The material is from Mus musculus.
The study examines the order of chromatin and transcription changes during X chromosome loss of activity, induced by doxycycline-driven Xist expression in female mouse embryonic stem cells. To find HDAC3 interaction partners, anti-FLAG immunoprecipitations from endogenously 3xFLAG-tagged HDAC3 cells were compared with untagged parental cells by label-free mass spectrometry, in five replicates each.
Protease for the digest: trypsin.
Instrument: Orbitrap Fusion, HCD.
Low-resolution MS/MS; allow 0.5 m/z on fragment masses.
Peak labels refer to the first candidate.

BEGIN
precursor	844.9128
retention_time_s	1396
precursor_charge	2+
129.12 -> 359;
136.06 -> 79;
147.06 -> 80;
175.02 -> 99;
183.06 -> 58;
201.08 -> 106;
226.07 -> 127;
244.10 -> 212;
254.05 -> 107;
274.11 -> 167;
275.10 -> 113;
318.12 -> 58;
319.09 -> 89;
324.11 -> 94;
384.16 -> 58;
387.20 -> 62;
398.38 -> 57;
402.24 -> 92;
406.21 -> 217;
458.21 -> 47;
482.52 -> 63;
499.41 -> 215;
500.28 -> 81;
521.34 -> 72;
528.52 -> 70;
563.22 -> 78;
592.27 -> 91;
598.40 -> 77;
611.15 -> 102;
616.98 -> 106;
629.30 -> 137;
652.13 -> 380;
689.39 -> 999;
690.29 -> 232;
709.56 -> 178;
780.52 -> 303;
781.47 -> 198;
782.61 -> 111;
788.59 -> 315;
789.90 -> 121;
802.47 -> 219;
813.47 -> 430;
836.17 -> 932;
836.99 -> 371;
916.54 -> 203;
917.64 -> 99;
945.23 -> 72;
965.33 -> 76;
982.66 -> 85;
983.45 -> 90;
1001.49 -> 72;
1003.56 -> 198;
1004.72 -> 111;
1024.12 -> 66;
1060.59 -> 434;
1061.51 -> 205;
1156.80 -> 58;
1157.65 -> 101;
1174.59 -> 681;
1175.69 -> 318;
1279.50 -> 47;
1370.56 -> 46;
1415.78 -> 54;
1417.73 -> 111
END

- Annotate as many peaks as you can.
  - 689.39: y(7)
- 836.17: p-18^2+
- 1174.59: y(12)
- 1060.59: y(11)
- 652.13: y(13)^2+
- 1175.69: y(12) M+1
- 788.59: y(16)^2+
- 690.29: y(7) M+1
- 802.47: y(8)
- 406.21: y(4)
- 244.10: a(3) or y(2)-18
- 1061.51: y(11) M+1
- 916.54: y(9)
- 1003.56: y(10)
- 709.56: y(14)^2+
- 629.30: b(6)
- 1417.73: y(14)
- 1004.72: y(10) M+1
- 254.05: b(3)-18
- 201.08: b(2)
- 1157.65: y(12)-17
- 175.02: y(1)
- 917.64: y(9) M+1
- 592.27: y(6)
- 983.45: b(10)-17
- 319.09: y(3)
- 387.20: b(4)
- 183.06: b(2)-18
- 1370.56: b(14)

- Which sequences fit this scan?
  [Acetyl]-ASADKNGSNLPSVSGSR (confidence 99%)